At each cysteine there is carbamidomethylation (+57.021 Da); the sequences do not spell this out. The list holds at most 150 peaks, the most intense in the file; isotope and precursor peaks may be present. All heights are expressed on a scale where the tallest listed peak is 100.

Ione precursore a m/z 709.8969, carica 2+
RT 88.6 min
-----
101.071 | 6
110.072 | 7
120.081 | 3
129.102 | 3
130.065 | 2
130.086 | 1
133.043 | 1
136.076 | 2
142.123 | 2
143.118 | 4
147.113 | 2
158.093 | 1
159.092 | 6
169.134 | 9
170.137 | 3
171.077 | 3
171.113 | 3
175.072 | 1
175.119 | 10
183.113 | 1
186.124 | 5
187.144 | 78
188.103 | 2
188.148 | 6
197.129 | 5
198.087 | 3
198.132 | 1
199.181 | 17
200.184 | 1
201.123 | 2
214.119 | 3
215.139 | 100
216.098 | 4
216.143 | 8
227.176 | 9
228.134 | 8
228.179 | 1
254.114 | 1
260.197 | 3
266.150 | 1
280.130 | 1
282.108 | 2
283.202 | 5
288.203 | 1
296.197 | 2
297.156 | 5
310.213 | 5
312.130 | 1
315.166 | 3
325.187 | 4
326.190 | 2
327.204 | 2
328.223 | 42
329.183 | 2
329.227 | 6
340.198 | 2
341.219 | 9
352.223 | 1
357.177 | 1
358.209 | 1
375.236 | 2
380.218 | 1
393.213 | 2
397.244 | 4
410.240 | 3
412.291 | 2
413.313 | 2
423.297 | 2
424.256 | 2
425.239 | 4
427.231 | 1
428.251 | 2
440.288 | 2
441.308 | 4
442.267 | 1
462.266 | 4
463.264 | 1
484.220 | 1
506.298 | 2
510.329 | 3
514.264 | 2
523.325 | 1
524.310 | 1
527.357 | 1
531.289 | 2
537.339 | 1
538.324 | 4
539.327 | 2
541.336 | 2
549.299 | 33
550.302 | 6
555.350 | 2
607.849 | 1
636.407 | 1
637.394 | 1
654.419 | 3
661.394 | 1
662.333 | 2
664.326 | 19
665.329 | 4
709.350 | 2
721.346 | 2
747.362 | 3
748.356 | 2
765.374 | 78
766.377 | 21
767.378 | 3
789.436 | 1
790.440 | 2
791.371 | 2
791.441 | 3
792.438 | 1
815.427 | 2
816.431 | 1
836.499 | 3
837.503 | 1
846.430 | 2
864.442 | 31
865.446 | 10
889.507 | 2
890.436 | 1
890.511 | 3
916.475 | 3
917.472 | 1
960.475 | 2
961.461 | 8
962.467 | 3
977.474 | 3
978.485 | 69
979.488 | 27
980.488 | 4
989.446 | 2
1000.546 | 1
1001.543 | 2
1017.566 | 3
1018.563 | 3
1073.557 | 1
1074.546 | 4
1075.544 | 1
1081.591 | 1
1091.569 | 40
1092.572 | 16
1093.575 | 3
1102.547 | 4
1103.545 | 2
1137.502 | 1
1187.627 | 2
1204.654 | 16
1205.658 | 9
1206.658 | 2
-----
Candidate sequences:
1. TLLLNVTDSSSIR (prob. 0.99)
Modifications: none
Bonds covered: 11 of 12
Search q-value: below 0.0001
Protein match: Retinol dehydrogenase 1 (rdh1, A0A8C4IL34)
Organism: Dicentrarchus labrax
Neutral mass: 1417.779 Da
Order not fixed by the main ion series: T1-L2
Fragment ions: y1 +R 175.119, y2 +I 288.203, y3 +S 375.236, y4 +S 462.266, y5 +S 549.299, y6 +D 664.326, y7 +T 765.374, y8 +V 864.442, y9 +N 978.485, y10 +L 1091.569, y11 +L 1204.654, b2 +TL 215.139, b3 +L 328.223, b4 +L 441.308, b5 +N 555.350, b6 +V 654.419, y1-NH3 158.093, y3-NH3 358.209, y5-H2O 531.289, y7-H2O 747.362, y8-H2O 846.430, y9-H2O 960.475, y9-NH3 961.461, y10-H2O 1073.557, y10-NH3 1074.546, y11-NH3 1187.627, b2-H2O 197.129, b3-H2O 310.213, b4-H2O 423.297, b5-H2O 537.339, b5-NH3 538.324, b6-H2O 636.407, b6-NH3 637.394, a2 187.144, a4 413.313, a5 527.357, internal SS 175.072, internal VT-H2O 183.113, internal NV-CO 186.124, internal LL-CO 199.181, internal VT 201.123, internal NV 214.119, internal LL 227.176, internal LN 228.134, internal NVT-H2O 297.156, internal NVT 315.166, internal LNV 327.204, internal LLN 341.219, internal LNVT 428.251, internal LLNV 440.288, a2 iso1 188.148, b2-H2O iso1 198.132, internal LL-CO iso1 200.184, b2 iso1 216.143, internal LL iso1 228.179, b3 iso1 329.227, b5-NH3 iso1 539.327, y5 iso1 550.302, y6 iso1 665.329, y7 iso1 766.377, y7 iso2 767.378, y8 iso1 865.446, y9-NH3 iso1 962.467, y9 iso1 979.488, y9 iso2 980.488, y10-NH3 iso1 1075.544, y10 iso1 1092.572, y10 iso2 1093.575, y11 iso1 1205.658, y11 iso2 1206.658

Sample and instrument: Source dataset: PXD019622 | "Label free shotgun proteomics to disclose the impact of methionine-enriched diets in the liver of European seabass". Sample species: Dicentrarchus labrax. Sample conditions: material: liver; time: 85 days of feeding. Cleaved with trypsin. The mass spectrometer was Q Exactive.